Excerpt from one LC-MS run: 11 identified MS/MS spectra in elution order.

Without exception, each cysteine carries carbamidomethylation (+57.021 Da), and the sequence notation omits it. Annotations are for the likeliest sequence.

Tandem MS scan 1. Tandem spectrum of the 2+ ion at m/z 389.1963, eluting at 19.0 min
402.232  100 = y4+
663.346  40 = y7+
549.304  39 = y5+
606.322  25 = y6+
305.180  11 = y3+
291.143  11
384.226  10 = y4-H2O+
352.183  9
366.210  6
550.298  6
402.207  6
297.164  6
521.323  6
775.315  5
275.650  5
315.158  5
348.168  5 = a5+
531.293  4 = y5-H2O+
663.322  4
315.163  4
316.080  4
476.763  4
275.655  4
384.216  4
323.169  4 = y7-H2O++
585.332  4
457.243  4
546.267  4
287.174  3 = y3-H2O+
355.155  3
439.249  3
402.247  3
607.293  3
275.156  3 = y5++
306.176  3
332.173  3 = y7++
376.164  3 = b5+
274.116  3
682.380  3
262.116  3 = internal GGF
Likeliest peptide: GGGGFPTGK (confidence 0.99)

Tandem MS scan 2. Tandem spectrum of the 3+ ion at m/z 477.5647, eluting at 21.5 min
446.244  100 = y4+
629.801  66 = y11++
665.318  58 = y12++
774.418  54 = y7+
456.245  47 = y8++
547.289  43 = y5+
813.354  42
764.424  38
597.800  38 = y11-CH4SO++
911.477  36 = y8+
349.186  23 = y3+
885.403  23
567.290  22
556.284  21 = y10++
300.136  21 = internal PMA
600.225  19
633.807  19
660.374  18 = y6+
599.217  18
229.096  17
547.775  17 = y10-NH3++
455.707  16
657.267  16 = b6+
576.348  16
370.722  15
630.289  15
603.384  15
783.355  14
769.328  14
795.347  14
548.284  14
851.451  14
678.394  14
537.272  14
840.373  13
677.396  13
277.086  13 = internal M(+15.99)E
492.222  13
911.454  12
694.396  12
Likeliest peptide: TAM(+15.99)EAHNITPMAK (confidence 0.99)

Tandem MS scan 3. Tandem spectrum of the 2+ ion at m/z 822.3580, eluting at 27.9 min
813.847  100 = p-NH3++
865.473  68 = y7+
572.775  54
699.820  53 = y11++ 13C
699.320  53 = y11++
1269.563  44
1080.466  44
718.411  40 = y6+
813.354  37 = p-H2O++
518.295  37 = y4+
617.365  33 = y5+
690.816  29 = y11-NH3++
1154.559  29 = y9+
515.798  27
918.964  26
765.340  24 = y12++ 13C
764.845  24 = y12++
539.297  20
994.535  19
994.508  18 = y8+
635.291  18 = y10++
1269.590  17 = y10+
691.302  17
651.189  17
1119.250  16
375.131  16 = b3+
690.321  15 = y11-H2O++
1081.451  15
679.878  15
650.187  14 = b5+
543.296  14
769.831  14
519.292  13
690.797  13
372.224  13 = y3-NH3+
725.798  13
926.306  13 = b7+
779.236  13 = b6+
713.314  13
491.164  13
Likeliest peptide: DMQDCEFTVENKK (confidence 0.99)

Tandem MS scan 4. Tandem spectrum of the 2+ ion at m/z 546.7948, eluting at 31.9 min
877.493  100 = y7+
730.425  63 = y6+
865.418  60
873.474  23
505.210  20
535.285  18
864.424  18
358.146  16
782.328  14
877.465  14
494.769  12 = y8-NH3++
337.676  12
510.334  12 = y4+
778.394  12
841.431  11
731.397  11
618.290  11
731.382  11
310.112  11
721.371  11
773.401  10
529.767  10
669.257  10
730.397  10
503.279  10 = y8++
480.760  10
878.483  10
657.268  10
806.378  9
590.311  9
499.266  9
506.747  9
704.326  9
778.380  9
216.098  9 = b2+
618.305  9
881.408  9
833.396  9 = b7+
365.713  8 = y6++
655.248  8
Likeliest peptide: SQFGYHIIK (confidence 0.95)

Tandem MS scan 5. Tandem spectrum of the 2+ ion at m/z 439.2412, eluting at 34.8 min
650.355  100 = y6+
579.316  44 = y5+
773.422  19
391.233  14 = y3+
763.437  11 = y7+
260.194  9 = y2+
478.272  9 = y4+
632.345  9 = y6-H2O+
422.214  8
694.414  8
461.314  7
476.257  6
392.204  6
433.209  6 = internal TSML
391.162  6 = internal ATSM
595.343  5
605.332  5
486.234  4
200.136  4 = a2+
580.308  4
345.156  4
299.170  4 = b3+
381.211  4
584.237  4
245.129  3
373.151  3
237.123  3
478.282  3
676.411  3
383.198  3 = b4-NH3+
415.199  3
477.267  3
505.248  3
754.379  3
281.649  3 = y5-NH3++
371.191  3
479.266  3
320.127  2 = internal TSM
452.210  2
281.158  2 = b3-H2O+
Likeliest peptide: NLATSMLK (confidence 0.99)

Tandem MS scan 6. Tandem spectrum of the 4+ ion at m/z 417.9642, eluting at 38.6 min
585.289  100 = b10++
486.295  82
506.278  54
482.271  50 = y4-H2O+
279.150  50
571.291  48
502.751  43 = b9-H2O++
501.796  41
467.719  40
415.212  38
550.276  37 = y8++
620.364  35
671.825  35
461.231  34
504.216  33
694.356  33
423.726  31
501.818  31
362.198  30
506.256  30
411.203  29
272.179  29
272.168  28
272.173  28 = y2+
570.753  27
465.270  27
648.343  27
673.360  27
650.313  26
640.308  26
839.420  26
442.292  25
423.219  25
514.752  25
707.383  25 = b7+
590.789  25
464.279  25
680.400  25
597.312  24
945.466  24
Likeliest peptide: AAGKIEHEWFEVPR (confidence 0.90)

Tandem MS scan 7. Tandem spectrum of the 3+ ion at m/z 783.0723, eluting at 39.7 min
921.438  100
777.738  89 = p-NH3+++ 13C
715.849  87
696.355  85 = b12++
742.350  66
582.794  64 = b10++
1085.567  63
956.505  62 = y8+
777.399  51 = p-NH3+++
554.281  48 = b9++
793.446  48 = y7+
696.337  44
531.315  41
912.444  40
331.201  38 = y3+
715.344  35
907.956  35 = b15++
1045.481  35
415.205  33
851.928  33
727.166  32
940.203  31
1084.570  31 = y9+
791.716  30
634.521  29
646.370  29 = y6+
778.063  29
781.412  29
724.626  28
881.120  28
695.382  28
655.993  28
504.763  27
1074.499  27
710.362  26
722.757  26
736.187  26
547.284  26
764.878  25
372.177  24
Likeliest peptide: QRLHEVQDTGVQYFITTSPK (confidence 0.90)

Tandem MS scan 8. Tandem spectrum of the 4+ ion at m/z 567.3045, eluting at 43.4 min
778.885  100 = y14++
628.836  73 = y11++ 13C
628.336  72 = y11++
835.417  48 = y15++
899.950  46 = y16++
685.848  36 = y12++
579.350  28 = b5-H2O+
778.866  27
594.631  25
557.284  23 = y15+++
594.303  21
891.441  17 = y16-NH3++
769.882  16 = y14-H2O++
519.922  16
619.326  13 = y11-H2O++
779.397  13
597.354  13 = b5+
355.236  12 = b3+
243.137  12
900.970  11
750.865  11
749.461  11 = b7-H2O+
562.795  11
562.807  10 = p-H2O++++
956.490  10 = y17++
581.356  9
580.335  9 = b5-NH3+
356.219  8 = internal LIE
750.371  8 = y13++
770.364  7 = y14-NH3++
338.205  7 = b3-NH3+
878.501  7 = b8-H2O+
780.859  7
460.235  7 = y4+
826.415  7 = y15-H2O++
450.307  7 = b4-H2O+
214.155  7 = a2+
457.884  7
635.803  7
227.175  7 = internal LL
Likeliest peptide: QLLIELGEDPDREGLKDTPK (confidence 0.90)

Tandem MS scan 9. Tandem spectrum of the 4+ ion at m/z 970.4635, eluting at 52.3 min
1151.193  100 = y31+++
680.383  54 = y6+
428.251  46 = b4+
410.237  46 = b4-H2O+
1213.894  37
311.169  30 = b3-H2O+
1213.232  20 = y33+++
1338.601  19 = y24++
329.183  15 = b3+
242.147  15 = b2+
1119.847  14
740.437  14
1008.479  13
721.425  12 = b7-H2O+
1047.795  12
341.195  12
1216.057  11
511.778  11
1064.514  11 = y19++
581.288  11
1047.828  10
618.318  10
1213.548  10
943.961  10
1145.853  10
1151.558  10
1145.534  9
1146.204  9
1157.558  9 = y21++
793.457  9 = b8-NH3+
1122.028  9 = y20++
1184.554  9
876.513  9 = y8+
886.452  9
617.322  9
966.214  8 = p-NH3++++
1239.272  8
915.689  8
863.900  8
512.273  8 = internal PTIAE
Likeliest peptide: LQSVPTIAETYSCDADIEDPLHEDTDSPVPGLTHR (confidence 0.90)

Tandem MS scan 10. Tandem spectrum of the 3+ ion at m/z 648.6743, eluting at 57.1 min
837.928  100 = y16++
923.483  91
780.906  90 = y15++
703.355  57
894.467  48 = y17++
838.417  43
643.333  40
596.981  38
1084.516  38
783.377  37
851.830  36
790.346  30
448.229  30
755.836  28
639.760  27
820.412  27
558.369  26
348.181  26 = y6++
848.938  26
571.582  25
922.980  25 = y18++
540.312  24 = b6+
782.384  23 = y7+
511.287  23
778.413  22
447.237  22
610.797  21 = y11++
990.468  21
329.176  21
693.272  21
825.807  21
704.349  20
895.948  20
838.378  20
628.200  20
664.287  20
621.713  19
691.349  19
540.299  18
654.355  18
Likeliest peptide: VGLNGVIAHGMLSFGMVNK (confidence 0.90)

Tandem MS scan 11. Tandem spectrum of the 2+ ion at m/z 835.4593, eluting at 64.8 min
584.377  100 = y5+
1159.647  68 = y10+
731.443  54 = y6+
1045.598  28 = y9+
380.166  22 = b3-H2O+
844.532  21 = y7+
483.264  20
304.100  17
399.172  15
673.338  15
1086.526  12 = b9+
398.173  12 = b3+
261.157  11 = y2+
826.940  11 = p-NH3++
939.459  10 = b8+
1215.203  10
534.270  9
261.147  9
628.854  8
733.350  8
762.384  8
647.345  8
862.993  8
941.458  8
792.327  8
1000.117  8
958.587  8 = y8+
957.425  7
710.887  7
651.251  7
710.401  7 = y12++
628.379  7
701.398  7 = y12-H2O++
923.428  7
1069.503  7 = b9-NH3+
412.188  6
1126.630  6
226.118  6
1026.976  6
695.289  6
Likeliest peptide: YSFINSNIFPLLNK (confidence 0.99)

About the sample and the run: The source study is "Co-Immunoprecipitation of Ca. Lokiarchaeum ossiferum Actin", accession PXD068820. Species of origin: Candidatus Lokiarchaeum ossiferum. Proteolysis was carried out with trypsin. Which instrument? timsTOF HT.